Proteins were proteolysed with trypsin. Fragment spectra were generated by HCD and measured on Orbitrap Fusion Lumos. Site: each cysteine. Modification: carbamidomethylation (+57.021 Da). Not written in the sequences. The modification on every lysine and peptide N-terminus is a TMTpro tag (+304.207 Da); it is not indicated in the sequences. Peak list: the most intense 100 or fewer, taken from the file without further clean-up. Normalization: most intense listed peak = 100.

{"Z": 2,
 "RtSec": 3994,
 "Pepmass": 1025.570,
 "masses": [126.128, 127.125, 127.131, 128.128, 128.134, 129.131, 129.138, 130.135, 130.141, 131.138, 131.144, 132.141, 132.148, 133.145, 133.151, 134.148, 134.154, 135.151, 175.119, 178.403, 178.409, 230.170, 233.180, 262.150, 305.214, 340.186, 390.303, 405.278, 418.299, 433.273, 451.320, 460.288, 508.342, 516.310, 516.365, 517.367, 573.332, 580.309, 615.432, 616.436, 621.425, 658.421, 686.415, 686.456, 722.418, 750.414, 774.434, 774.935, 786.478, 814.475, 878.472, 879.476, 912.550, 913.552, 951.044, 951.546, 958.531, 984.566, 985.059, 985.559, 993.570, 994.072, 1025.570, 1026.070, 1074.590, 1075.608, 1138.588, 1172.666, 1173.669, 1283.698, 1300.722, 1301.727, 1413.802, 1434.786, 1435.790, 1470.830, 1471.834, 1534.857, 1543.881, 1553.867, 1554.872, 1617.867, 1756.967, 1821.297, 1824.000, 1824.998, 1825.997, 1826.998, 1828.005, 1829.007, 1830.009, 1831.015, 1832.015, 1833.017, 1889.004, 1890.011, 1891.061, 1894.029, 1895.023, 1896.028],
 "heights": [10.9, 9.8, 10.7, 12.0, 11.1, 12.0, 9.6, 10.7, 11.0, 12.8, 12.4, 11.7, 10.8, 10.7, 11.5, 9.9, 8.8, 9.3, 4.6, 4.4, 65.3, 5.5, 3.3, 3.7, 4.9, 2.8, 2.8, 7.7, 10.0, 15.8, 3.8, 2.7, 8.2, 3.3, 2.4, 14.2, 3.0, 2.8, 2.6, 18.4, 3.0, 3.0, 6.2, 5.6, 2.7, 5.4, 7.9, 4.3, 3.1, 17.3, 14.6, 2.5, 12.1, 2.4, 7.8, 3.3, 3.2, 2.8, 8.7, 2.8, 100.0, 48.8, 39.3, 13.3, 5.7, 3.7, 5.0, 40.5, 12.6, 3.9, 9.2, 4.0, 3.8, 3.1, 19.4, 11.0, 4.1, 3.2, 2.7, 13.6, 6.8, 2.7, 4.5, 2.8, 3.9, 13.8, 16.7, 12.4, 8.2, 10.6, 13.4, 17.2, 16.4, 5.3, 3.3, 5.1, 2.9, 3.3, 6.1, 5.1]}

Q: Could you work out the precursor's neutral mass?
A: The calculation (m/z − 1.00728) × 2 returns 2049.125 Da.

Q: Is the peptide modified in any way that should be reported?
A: Yes, the peptide is modified: oxidation on M2.

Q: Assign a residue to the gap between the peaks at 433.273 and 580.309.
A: The observed gap, 147.036, agrees with the residue mass of methionine (M) with oxidation, 147.035.

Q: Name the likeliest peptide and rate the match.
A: QM[+15.9949]GLQPYPEILVVSR (99%)

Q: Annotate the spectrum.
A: reporter ion (126.128); reporter ion (127.125); reporter ion (127.131); reporter ion (128.128); reporter ion (128.134); reporter ion (129.131); reporter ion (129.138); reporter ion (130.135); reporter ion (130.141); reporter ion (131.138); reporter ion (131.144); reporter ion (132.141); reporter ion (132.148); reporter ion (133.145); reporter ion (133.151); reporter ion (134.148); reporter ion (134.154); reporter ion (135.151); y1 (175.119); y2 (262.150); cleaved tag (305.214); int PEI (340.186); a1 (405.278); b1 (433.273); y4 (460.288); b2-CH4SO (516.310); b3-CH4SO (573.332); b2 (580.309); b4-CH4SO (686.415); y6 (686.456); a4 (722.418); b4 (750.414); b5-CH4SO (814.475); b5 (878.472); b5 M+1 (879.476); y8 (912.550); y8 M+1 (913.552); prec-CH4SO^2+ (993.570); prec-CH4SO^2+ M+1 (994.072); prec^2+ (1025.570); prec^2+ M+1 (1026.070); b7-CH4SO (1074.590); y9 (1075.608); b7 (1138.588); y10 (1172.666); y11-NH3 (1283.698); y11 (1300.722); y11 M+1 (1301.727); y12 (1413.802); y13 (1470.830); y13 M+1 (1471.834); y14-CH4SO (1553.867); y14-CH4SO M+1 (1554.872); y14 (1617.867)
Another precursor seems to contribute: LVVPATQCGSLIGK [z=2] - y1 (451.320); y2 (508.342); b2 (517.367); b3 (616.436); y3 (621.425); b8 (1173.669); y11 (1435.790); y12 (1534.857); b12 (1543.881)